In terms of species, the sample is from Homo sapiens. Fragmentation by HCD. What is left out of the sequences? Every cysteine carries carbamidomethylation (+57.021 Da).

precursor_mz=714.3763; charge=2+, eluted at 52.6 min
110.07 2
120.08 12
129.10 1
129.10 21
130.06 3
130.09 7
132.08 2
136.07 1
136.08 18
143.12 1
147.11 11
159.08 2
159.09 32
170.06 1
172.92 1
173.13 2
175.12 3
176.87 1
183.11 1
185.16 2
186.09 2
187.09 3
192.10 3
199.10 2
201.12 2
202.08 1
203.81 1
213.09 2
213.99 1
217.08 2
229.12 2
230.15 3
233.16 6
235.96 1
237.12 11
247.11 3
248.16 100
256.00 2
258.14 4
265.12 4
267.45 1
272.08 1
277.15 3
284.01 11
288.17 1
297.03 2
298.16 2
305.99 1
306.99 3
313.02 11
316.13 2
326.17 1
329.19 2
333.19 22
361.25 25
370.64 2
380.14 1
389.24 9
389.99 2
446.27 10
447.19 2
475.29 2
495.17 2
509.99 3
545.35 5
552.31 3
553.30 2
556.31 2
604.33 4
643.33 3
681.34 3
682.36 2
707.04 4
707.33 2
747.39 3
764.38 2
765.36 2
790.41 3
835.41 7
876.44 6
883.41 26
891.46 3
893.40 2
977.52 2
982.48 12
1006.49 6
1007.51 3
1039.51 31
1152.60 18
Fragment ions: 147.11: y1 +K, 333.19: y2 +W, 446.27: y3 +L, 545.35: y4 +V, 747.39: y6 +SD, 876.44: y7 +E, 1039.51: y8 +Y, 1152.60: y9 +I, 883.41: b7, 982.48: b8 +V, 129.10: y1-H2O, 130.09: y1-NH3, 495.17: internal YESD, 120.08: immonium F, 136.08: immonium Y, 159.09: immonium W
Possible sequences:
1. KFIYESDVLWK 0.90
PTMs: none; Molecular formula: C70H102N14O18; Precursor error: -8.1 ppm; Backbone bonds with an ion: 8 of 10; Source protein: Nicotinamide/nicotinic acid mononucleotide adenylyltransferase 1 (NMNAT1, Q9HAN9); Position in protein: 195-205; Precursor neutral mass: 1426.738 Da; Residues whose order the peaks leave open: K1-F2, S6-D7